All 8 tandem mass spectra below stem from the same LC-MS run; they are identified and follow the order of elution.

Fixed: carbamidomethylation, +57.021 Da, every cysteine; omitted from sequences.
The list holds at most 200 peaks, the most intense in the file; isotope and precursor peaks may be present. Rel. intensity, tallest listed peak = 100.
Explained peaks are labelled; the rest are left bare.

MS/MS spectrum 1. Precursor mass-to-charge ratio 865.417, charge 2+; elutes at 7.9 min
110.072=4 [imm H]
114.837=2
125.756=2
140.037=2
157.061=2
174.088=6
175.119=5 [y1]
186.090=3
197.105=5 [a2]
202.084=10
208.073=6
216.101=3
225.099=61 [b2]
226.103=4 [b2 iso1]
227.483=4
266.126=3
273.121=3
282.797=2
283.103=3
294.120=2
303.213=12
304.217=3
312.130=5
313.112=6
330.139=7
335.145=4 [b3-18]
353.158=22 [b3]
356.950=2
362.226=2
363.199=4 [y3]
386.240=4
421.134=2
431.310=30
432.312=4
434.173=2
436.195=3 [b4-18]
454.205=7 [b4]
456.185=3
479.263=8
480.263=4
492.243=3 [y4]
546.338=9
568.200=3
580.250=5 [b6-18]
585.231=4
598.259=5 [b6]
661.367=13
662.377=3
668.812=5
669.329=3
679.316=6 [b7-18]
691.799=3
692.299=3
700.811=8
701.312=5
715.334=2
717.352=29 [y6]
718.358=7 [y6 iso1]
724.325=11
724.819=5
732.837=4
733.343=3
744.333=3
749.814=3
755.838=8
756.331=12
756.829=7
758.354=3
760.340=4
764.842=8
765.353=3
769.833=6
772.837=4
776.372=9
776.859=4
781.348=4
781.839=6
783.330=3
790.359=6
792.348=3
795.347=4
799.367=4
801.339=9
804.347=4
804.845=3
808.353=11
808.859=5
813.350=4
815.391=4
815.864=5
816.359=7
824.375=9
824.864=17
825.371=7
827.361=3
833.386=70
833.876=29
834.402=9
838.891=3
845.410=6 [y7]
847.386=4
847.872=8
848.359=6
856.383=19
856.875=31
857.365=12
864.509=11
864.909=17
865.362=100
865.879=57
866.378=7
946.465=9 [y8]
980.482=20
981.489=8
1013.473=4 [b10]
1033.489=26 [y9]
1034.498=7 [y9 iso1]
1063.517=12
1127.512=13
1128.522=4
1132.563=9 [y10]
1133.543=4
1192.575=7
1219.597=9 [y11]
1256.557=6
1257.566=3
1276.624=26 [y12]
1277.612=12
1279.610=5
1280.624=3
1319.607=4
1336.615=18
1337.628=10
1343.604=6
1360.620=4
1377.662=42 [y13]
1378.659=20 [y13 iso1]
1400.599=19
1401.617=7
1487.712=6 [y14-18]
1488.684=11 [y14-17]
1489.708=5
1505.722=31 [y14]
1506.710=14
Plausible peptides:
1) SHQTGSVSTQPQESTR [strong]
Modified residues: none; Molecular formula: C68H112N24O29

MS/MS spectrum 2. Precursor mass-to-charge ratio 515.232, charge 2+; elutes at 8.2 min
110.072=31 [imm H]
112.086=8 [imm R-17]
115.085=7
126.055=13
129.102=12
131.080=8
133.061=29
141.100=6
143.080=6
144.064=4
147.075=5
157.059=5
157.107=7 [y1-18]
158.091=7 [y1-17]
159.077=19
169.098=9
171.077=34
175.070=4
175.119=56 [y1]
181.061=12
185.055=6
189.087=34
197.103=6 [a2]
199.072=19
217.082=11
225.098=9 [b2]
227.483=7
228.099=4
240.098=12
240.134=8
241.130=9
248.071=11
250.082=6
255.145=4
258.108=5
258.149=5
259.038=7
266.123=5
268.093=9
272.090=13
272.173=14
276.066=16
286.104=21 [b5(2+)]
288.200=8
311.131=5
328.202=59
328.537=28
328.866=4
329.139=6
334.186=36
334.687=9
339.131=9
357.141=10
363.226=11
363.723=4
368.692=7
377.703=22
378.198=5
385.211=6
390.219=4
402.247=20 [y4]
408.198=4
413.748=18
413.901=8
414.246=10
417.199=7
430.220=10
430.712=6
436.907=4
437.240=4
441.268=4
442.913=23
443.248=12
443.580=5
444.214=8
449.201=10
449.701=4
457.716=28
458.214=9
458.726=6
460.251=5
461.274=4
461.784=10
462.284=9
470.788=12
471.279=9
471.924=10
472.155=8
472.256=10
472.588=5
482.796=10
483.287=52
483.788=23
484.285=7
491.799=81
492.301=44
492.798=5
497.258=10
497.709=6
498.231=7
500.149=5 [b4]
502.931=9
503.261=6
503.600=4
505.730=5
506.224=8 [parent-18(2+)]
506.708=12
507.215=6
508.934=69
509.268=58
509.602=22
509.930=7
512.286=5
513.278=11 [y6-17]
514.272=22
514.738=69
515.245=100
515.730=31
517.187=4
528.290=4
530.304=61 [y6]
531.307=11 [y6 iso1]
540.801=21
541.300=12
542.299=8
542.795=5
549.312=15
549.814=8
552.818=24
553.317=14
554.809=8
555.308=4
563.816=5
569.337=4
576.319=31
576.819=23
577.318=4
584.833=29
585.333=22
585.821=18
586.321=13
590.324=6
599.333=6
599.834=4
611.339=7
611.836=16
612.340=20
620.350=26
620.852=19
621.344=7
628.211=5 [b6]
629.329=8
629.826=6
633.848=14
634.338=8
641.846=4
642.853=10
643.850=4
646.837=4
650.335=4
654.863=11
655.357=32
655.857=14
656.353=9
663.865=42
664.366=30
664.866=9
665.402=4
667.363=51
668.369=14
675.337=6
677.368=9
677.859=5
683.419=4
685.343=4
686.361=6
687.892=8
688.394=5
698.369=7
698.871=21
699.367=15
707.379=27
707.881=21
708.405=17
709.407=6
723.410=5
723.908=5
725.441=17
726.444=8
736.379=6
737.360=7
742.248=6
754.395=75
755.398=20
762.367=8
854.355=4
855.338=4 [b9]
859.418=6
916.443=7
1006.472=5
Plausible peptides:
1) HSDCAGVGAR [strong]
Modified residues: only the fixed ones; Molecular formula: C39H64N16O15S

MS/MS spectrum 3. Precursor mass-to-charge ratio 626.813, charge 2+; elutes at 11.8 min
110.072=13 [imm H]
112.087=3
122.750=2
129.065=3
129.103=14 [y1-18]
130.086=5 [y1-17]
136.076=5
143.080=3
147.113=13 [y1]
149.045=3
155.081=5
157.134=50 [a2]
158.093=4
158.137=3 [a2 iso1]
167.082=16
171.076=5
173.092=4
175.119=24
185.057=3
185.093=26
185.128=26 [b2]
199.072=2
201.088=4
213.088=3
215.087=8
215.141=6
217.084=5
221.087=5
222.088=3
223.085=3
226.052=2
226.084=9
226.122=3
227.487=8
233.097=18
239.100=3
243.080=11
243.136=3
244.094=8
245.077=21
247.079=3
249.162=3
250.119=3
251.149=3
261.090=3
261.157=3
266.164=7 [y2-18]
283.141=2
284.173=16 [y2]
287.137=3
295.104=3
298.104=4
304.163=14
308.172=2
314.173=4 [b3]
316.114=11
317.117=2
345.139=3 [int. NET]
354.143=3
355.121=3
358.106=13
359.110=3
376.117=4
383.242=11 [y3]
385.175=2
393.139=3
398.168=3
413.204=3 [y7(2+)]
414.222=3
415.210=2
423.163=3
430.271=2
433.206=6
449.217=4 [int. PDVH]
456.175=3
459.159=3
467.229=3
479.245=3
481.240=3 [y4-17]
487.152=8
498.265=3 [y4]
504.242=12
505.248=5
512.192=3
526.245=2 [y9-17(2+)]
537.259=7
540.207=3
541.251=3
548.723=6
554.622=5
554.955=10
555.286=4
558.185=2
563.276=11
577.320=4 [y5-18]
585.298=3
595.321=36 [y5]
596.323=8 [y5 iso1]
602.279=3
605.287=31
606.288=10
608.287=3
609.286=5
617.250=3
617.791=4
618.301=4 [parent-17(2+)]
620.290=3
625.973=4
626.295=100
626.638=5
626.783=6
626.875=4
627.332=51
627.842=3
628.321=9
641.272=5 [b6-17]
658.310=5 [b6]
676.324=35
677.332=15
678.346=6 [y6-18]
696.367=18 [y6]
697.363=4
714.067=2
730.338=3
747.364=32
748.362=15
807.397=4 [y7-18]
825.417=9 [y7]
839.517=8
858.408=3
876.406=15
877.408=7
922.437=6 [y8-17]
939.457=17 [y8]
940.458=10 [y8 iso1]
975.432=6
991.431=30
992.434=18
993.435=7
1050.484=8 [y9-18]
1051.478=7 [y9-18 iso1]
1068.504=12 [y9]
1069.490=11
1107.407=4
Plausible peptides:
1) ALENETPDVHK [very strong]
Modified residues: none; Molecular formula: C53H85N15O20
Probably mixed in: EMDEAATAEER [z=2] - y1 = 175.119 | b2 = 261.090 | y2 = 304.163 | b3 = 376.117 | y3 = 433.206 | y4 = 504.242 | y5 = 605.287 | y6 = 676.324 | y7 = 747.364 | y8 = 876.406 | y9 = 991.431

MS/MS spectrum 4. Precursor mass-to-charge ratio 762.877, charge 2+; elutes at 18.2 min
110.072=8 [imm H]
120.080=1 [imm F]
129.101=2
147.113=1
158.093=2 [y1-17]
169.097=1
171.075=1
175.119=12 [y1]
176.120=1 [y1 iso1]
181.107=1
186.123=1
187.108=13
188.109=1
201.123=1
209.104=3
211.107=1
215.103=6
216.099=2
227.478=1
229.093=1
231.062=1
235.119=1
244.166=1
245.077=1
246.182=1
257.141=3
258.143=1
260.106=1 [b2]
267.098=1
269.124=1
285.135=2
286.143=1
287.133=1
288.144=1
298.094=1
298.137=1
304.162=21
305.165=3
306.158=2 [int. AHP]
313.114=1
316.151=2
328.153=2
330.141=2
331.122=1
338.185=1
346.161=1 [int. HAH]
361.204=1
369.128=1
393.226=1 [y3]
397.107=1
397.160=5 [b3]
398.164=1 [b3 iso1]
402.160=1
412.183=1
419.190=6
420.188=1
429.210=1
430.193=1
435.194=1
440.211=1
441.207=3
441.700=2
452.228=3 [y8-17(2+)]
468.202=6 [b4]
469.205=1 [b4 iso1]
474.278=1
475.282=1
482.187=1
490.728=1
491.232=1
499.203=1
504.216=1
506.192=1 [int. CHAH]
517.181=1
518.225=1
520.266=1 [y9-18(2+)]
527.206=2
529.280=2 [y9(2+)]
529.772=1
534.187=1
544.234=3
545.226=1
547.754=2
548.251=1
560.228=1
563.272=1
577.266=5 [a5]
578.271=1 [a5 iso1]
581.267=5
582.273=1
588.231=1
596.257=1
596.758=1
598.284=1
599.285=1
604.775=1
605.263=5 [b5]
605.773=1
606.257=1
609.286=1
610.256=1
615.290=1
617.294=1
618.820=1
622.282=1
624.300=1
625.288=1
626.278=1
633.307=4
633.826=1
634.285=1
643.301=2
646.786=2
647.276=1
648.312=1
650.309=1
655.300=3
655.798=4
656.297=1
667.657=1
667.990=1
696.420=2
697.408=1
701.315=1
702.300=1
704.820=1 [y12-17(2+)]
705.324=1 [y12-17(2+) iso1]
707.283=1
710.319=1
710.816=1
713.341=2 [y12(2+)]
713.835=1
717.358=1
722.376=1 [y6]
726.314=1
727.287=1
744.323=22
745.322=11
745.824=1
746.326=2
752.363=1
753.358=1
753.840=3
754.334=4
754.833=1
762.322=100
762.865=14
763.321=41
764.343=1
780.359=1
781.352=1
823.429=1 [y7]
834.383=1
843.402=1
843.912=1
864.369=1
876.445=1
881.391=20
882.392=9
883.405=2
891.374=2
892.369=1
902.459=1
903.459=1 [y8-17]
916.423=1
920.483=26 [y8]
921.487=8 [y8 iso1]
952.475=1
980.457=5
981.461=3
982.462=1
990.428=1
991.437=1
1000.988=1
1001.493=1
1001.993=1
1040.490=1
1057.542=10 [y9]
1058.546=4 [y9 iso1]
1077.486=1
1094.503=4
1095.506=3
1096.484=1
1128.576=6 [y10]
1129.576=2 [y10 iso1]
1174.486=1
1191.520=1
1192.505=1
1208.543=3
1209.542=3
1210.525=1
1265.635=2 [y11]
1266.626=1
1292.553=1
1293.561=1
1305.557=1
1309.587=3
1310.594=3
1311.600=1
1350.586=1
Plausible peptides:
1) VCHAHPTLSEAFR [very strong]
Modified residues: only the fixed ones; Molecular formula: C66H101N21O19S
Probably mixed in: DVTNNVHYENYR [z=2] - b2 = 215.103 | b3 = 316.151 | y2 = 338.185 | b4 = 430.193 | b5 = 544.234 | y4 = 581.267 | b6 = 643.301 | b7 = 780.359 | y6 = 881.391 | y7 = 980.457 | y8 = 1094.503 | y9 = 1208.543 | y10 = 1309.587

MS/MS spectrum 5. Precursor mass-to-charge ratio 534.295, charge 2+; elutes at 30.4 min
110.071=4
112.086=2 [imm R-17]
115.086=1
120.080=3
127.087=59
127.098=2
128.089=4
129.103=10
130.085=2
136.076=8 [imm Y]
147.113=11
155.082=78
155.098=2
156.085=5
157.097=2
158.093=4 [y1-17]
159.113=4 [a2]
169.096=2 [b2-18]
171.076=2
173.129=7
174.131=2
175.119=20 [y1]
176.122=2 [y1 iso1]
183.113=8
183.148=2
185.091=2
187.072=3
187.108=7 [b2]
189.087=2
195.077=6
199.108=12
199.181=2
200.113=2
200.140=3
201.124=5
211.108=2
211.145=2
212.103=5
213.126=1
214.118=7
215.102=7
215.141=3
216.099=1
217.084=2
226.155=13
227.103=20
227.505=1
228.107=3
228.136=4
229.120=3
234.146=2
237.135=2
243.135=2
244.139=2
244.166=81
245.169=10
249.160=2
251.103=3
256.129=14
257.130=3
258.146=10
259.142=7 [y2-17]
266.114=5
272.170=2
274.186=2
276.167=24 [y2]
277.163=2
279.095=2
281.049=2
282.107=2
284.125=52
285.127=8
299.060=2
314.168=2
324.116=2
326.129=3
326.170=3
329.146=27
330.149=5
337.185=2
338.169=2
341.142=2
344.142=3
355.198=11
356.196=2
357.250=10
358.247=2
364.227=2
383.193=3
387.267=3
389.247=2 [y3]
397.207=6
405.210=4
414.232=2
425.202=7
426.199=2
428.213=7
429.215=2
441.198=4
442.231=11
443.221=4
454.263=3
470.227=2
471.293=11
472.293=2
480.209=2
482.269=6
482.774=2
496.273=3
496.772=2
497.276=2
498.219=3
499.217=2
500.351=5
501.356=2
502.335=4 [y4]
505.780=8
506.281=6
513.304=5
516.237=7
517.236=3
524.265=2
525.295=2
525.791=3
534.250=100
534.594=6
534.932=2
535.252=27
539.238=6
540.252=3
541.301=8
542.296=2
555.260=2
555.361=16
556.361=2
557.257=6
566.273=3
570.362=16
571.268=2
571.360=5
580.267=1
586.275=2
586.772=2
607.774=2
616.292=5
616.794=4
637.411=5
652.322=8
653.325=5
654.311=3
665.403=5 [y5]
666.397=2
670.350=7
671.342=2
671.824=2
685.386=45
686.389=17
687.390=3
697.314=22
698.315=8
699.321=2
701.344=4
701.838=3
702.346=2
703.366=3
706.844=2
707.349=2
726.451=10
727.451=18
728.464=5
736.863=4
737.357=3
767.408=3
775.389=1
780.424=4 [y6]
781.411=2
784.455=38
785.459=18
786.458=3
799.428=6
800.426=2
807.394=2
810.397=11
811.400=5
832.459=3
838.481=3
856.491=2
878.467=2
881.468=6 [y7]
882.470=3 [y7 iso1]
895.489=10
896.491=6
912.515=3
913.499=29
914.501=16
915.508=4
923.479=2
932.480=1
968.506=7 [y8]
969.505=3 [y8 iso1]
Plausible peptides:
1) VSTDYLLTR [strong]
Modified residues: none; Molecular formula: C47H78N12O16

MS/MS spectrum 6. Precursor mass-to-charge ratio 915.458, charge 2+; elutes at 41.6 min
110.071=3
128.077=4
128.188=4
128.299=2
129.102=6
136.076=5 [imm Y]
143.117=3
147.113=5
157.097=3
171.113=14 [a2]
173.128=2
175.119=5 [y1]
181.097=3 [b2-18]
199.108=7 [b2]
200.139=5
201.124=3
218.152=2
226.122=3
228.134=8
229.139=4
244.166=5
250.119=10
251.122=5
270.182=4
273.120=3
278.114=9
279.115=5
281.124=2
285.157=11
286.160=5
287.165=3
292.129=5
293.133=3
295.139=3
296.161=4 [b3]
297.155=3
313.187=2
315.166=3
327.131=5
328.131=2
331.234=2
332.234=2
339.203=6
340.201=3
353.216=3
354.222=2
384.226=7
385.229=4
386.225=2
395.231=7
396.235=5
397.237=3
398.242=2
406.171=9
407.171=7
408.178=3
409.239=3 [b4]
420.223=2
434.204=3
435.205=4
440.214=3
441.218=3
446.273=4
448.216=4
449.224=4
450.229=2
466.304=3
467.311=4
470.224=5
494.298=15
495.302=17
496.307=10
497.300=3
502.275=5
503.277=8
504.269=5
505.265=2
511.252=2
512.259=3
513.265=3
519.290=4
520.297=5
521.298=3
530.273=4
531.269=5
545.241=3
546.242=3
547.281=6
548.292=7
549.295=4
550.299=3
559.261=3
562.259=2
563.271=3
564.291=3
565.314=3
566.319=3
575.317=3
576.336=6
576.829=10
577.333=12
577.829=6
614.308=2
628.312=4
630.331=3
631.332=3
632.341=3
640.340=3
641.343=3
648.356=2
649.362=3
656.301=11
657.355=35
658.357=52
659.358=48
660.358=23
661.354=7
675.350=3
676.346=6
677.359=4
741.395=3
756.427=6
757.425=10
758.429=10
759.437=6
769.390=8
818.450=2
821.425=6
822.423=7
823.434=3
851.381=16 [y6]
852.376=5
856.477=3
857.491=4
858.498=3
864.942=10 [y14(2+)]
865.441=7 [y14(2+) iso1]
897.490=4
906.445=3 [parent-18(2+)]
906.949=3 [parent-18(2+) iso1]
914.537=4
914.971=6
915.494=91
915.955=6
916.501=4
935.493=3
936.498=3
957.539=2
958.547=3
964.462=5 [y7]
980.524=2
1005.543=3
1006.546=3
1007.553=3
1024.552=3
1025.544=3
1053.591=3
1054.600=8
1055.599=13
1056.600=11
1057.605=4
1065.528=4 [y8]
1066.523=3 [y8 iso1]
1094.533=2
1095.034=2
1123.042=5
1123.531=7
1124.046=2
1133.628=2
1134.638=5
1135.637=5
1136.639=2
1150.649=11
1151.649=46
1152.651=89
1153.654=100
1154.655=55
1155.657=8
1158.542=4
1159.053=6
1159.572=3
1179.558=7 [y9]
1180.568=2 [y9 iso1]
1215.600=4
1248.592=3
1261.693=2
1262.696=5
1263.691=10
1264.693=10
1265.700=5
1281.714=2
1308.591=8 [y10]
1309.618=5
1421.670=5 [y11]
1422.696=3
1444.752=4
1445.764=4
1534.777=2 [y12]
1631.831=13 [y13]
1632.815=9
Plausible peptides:
1) TPPLLENTLPQCYQR [strong]
Modified residues: only the fixed ones; Molecular formula: C80H128N22O25S

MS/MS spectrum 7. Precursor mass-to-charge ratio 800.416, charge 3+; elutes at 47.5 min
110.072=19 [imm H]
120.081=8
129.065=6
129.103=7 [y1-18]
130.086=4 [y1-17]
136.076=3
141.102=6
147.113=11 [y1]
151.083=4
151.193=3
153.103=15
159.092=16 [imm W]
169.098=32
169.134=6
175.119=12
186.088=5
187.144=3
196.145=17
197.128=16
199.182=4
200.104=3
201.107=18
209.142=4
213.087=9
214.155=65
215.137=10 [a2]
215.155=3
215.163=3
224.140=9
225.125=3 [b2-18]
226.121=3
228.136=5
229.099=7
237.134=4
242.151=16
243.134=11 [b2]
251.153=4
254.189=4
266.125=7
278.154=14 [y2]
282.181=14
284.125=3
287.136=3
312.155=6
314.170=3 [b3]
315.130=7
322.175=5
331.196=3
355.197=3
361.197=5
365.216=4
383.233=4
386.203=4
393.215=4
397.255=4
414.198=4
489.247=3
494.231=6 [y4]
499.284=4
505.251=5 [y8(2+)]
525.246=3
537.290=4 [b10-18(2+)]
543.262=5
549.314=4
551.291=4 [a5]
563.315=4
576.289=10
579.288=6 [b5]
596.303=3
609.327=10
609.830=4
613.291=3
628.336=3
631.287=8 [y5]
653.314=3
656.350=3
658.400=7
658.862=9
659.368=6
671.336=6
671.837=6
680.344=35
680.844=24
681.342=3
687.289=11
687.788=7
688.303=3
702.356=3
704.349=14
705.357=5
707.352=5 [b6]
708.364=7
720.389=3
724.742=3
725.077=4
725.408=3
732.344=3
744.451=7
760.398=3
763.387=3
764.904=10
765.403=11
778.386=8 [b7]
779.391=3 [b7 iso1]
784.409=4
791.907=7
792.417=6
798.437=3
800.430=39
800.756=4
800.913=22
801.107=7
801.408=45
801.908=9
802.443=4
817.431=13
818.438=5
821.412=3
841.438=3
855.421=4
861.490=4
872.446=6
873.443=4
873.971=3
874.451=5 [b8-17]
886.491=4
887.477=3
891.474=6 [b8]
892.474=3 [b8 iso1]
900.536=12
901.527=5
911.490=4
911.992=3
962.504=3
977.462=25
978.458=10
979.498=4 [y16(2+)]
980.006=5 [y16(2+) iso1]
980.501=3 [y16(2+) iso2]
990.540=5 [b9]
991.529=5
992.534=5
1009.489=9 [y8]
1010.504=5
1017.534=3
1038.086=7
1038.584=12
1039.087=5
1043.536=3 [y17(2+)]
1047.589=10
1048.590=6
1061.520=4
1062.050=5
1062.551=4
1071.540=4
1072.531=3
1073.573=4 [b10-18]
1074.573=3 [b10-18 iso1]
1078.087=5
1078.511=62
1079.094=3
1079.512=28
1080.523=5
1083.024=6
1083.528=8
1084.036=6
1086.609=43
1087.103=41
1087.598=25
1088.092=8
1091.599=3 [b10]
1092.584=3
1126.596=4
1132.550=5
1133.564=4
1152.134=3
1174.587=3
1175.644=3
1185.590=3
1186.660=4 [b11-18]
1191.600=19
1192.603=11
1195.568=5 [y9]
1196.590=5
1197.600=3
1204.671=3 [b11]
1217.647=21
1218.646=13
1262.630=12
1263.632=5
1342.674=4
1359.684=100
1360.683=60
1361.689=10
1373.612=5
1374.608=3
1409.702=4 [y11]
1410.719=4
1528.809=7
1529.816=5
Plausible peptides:
1) LEAQHQALVTLWHQLHTDMK [very strong]
Modified residues: none; Molecular formula: C107H167N31O30S

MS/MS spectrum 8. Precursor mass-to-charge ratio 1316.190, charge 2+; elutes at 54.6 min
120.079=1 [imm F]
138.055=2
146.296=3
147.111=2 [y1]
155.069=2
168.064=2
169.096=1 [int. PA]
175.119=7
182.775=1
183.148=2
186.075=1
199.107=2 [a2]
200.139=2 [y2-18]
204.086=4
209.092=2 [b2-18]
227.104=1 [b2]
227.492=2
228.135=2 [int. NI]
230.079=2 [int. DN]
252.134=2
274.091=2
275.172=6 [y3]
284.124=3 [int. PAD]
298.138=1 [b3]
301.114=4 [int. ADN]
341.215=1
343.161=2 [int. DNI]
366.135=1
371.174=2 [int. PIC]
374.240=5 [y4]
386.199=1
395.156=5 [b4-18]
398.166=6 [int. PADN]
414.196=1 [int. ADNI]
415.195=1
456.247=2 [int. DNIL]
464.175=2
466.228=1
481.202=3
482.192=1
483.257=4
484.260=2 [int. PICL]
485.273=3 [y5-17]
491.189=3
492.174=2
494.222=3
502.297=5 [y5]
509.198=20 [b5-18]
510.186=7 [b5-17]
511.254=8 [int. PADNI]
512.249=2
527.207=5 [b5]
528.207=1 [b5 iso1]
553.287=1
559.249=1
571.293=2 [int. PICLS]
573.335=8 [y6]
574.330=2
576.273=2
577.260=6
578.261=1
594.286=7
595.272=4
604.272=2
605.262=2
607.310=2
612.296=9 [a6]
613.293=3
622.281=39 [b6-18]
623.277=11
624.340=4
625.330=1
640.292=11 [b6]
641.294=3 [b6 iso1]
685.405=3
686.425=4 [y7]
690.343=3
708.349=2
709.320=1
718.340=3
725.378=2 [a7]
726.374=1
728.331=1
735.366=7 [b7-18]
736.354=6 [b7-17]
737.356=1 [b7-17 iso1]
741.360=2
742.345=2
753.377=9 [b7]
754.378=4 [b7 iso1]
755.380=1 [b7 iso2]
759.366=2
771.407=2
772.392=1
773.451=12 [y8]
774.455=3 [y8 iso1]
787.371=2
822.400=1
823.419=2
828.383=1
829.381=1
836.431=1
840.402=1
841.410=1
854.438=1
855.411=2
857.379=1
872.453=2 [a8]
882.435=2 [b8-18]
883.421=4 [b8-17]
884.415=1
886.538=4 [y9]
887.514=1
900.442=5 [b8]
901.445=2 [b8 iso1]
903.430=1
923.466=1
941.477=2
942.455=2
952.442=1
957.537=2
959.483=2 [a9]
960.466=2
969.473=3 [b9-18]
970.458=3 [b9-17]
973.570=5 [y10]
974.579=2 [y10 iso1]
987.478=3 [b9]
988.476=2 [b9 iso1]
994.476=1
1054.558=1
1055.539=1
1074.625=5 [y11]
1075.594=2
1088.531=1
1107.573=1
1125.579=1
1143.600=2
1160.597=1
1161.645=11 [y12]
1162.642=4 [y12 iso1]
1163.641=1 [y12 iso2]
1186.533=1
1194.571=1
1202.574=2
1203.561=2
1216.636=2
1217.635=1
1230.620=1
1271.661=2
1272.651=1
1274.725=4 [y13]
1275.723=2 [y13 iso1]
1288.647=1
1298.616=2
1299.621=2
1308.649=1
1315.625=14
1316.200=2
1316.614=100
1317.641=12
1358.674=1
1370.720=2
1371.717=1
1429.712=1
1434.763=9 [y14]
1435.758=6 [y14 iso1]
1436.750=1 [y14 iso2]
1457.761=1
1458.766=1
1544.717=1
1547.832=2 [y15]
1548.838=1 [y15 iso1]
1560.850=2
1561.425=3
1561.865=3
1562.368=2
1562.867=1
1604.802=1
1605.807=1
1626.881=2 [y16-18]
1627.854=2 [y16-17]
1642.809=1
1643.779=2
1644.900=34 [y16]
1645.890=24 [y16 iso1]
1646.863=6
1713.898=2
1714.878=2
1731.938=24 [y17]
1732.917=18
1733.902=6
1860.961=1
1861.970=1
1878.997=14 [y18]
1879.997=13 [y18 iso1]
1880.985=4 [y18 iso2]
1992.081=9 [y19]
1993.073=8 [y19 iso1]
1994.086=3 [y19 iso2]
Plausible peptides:
1) EPADNILFSPICLSTSLSLAQVGAK [very strong]
Modified residues: only the fixed ones; Molecular formula: C116H191N29O38S

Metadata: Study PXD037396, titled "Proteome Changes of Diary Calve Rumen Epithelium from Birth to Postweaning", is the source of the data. The sample under study is from Bos taurus. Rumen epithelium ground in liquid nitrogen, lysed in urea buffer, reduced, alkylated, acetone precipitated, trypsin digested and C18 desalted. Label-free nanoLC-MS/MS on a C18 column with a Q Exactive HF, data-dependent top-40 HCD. Sample details: strain: Holstein; material: rumen epithelium. Proteins were cut into peptides with trypsin. Mass spectrometer Q Exactive HF, fragmentation HCD.